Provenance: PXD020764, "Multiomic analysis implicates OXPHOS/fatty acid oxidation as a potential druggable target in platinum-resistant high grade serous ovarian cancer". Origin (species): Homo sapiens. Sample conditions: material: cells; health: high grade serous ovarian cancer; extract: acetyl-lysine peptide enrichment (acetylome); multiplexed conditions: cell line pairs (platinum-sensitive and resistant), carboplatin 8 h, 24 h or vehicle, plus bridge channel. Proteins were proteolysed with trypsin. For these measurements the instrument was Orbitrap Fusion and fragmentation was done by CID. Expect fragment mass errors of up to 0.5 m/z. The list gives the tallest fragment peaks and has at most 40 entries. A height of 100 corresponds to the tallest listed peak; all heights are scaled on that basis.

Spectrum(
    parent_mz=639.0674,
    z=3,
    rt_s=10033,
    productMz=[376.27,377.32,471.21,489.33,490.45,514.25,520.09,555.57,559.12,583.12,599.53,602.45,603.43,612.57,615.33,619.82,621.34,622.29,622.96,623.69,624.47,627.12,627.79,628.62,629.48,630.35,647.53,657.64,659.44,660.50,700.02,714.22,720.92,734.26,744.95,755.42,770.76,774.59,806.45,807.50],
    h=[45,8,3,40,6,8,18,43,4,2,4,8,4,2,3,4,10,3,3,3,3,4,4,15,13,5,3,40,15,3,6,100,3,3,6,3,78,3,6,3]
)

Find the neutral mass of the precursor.
1914.180 Da [(m/z − 1.00728) × 3].

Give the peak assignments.
y1+ (376.27), y2+ (489.33), y3+ (602.45), y4+ (659.44), y5+ (806.45), b5+ (755.42), b7++ (520.09), b8++ (555.57), b9++ (628.62), b10++ (657.64), b11++ (714.22), b12++ (770.76), y1+ isotope (377.32), y2+ isotope (490.45), y3+ isotope (603.43), y4+ isotope (660.50), y5+ isotope (807.50)

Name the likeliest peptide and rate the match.
- [TMT6plex]-MPTPVIK[Acetyl]AFGILK[TMT6plex] (confidence 0.99)

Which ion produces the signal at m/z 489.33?
Peak at m/z 489.33, assigned y2+: the last 2 residues (LK), charge 1+.

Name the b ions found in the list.
b5, b7, b8, b9, b10, b11 and b12.

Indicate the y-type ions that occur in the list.
y1, y2, y3, y4 and y5.

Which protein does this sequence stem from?
Fumarate hydratase, mitochondrial (FH, P07954), residues 88 to 100.